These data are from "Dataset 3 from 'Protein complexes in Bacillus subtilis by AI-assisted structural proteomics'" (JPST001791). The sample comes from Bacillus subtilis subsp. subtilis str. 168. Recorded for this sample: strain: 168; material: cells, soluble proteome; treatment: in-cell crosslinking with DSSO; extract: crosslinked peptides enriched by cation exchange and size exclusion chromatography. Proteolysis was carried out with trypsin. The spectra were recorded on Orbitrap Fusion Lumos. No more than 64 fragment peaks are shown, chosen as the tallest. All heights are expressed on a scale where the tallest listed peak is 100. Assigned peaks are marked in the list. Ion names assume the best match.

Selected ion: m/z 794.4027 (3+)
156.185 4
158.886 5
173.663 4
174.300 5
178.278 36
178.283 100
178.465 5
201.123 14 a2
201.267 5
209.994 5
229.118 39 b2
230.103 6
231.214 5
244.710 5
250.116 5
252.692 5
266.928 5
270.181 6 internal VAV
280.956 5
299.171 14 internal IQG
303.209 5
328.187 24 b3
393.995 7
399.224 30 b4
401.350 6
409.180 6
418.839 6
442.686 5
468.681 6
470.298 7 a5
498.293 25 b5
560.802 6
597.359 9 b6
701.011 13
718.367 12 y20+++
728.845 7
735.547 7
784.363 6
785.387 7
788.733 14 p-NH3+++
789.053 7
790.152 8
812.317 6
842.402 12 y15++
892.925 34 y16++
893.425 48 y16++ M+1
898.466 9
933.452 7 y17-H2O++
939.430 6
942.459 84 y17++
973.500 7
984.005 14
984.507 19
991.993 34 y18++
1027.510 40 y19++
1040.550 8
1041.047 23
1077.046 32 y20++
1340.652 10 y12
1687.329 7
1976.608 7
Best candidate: VEVAVVTDLDIQGGIDKSDHDR
Conf.: probable
Other possibilities: none found
Explained intensity: 54%; Bond coverage: 7 of 21; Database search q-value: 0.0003; From protein: Sporulation-control protein spo0M (spo0M, P71088); Protein's organism: Bacillus subtilis; Precursor neutral mass: 2380.186 Da